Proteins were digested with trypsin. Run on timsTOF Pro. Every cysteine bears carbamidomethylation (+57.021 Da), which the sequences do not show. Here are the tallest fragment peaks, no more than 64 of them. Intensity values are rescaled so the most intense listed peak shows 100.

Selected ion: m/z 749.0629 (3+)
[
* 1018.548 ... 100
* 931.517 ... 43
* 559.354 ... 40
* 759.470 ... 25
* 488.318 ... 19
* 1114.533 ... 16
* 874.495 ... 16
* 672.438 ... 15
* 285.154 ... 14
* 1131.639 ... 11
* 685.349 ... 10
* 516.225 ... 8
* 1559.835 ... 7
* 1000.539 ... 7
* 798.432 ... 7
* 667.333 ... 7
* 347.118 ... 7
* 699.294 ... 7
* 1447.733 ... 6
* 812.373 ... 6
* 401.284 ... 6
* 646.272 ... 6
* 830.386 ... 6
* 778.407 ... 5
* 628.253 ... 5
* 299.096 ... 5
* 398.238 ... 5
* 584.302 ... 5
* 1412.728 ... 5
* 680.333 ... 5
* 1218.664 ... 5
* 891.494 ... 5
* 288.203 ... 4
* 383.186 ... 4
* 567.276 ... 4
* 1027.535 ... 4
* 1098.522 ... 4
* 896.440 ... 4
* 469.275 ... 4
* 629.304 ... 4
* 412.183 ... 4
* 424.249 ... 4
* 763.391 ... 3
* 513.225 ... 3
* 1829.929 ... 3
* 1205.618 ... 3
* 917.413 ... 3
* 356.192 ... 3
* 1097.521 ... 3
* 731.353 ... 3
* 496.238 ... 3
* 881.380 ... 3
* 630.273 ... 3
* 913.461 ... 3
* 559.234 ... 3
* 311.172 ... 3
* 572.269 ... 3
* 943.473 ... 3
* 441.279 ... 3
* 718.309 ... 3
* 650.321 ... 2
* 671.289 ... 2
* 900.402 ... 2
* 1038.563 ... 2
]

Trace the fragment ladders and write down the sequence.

Precursor at m/z 749.0629 and 3+, hence neutral mass 2244.167 Da.

Here is the y series, read from the C-terminus and starting from water plus a proton (19.018):
y2 288.203: +269.185 = a gap consistent with L/I + R
y3 401.284: +113.081 = L/I
y4 488.318: +87.034 = S
y5 559.354: +71.036 = A
y6 672.438: +113.084 = L/I
y7 759.470: +87.032 = S
y8 874.495: +115.025 = D
y9 931.517: +57.022 = G
y10 1018.548: +87.031 = S
y11 1131.639: +113.091 = L/I
y12 1218.664: +87.025 = S
y14 1447.733: +229.069 = a gap consistent with D + N
MH+ - last y ion: 797.44 = a stretch that the mass alone does not identify

Beginning at a proton (1.007), read the b ions from the N-terminus:
b? 285.154: +284.147 = a gap consistent with F + H, or Q + R
b? 398.238: +113.084 = L/I
b? 469.275: +71.037 = A
b? 584.302: +115.027 = D
b? 685.349: +101.047 = T
b? 798.432: +113.083 = L/I
b? 913.461: +115.029 = D
b? 1114.533: +201.072 = a gap consistent with N + S

Joining the ladders at b 913.461 and y 1218.664: 114.06 = N

Result: [284.147]LADTLDNSLSGDSLASL[269.185], incomplete where a mass is shown. Any L could be I.

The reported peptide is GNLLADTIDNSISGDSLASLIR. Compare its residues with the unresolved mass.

GNL accounts for the 284.147 gap (calc. 284.148).
IR accounts for the 269.185 gap (calc. 269.185).
Whole peptide: calculated 2244.160 Da, measured 2244.167.

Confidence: firm
Fragment matches: 285.154 = b3, 288.203 = y2, 347.118 = SGDS internal, 398.238 = b4, 401.284 = y3, 441.279 = a5, 469.275 = b5, 488.318 = y4, 559.354 = y5, 567.276 = b6-NH3, 584.302 = b6, 667.333 = b7-H2O, 672.438 = y6, 685.349 = b7, 759.470 = y7, 798.432 = b8, 874.495 = y8, 896.440 = b9-NH3, 913.461 = b9, 931.517 = y9, 1000.539 = y10-H2O, 1018.548 = y10, 1114.533 = b11, 1131.639 = y11, 1218.664 = y12, 1447.733 = y14, 1829.929 = y18-H2O